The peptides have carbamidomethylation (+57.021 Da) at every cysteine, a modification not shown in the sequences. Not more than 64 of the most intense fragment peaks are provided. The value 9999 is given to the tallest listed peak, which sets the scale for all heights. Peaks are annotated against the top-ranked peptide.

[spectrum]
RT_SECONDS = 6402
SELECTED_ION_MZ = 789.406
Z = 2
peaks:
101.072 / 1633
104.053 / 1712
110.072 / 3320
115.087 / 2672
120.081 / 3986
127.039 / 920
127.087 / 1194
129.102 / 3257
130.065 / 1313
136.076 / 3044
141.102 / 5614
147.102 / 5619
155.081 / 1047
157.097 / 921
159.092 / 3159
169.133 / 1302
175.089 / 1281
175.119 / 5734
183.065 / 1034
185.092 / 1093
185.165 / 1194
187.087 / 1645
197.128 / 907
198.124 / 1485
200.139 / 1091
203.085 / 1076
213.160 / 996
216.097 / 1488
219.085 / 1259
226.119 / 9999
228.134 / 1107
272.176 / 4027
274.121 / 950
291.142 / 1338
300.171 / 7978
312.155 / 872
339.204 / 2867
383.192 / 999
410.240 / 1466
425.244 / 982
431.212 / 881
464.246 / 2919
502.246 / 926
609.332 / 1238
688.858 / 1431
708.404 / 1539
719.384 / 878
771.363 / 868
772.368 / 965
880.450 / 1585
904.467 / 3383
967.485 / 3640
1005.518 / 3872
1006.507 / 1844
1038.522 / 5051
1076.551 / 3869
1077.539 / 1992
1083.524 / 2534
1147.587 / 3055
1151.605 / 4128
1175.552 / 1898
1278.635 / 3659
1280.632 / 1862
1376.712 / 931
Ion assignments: 175.119 (y_1), 719.384 (y_6), 904.467 (y_8), 1005.518 (y_9), 1076.551 (y_10), 1147.587 (y_11), 1278.635 (y_12), 300.171 (b_2), 431.212 (b_3), 502.246 (b_4), 272.176 (a_2), 274.121 (int(MAA)), 101.072 (immonium Q), 104.053 (immonium M), 159.092 (immonium W)
Best hit: LWMAATGQCTAVLR (prob. 90%)
Backbone bonds with an ion: 7 of 13
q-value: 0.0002
Residues whose order the peaks leave open: L1-W2, G7-Q8, C9-L13
Looks chimeric with: AMPQLASGDVYGTLR, 2+, precursor 789.90. Ions: 203.085 (b_2), 609.332 (y_5), 708.404 (y_6), 880.450 (y_8), 967.485 (y_9), 1038.522 (y_10), 1151.605 (y_11), 1376.712 (y_13)

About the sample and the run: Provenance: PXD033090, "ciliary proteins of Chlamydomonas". The sample was prepared from Chlamydomonas reinhardtii. The study asks how different transition zone proteins control the protein composition of cilia in Chlamydomonas reinhardtii. Cilia were isolated from wild type and three transition zone mutants (tctn1, cep290, nphp4) and profiled by label-free proteomics. Recorded for this sample: strain: 21gr (CC-1690, mt+); genotype: wild type; material: cilia. The proteins were cleaved with trypsin. The instrument in this experiment was Q Exactive HF; ions were fragmented by HCD.